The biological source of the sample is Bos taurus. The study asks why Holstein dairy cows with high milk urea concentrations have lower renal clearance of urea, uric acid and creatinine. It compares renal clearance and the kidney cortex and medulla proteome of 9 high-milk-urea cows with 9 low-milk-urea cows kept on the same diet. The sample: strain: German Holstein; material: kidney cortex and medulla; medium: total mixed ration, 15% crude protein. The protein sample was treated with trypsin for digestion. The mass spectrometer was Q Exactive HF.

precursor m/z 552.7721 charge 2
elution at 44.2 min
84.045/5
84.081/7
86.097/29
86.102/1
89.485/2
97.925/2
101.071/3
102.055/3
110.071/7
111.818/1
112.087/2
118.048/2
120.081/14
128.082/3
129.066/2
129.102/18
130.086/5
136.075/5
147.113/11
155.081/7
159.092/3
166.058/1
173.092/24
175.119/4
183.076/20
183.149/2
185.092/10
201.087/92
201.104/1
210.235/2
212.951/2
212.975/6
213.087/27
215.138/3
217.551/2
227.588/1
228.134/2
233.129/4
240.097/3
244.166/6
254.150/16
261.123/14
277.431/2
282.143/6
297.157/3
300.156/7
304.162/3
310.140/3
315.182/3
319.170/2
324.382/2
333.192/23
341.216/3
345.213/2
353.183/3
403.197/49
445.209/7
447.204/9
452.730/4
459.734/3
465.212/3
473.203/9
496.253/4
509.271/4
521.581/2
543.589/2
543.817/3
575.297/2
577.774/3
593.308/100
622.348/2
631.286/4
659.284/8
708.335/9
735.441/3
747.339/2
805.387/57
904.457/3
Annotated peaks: 147.113: y(1), 333.192: y(2), 496.253: y(3), 593.308: y(4), 297.157: y(4)^2+, 708.335: y(5), 805.387: y(6), 403.197: y(6)^2+, 904.457: y(7), 452.730: y(7)^2+, 201.087: b(2), 300.156: b(3), 129.102: y(1)-H2O, 130.086: y(1)-NH3, 315.182: y(2)-H2O, 575.297: y(4)-H2O, 183.076: b(2)-H2O, 282.143: b(3)-H2O, 102.055: a(1), 173.092: a(2), 185.092: internal-PD-CO, 213.087: internal-PD, 233.129: internal-PY-CO, 261.123: internal-PY, 310.140: internal-PDP, 447.204: internal-PYW, 473.203: internal-PDPY, 659.284: internal-PDPYW, 84.045: E-H2O immonium, 84.081: K-NH3 immonium, 136.075: Y immonium, 159.092: W immonium
Sequences that fit:
  EAVPDPYWK (confidence 99%)
Modified residues: none
Chemical formula: C53H73N11O15
Calculated mass: 1103.5288 Da
Error: +0.8 ppm
Share of listed intensity explained: 75%
Cleavages seen: 7 of 8
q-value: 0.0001
Species: Bos taurus
Neutral mass: 1103.530 Da
Order not fixed by the main ion series: E1-A2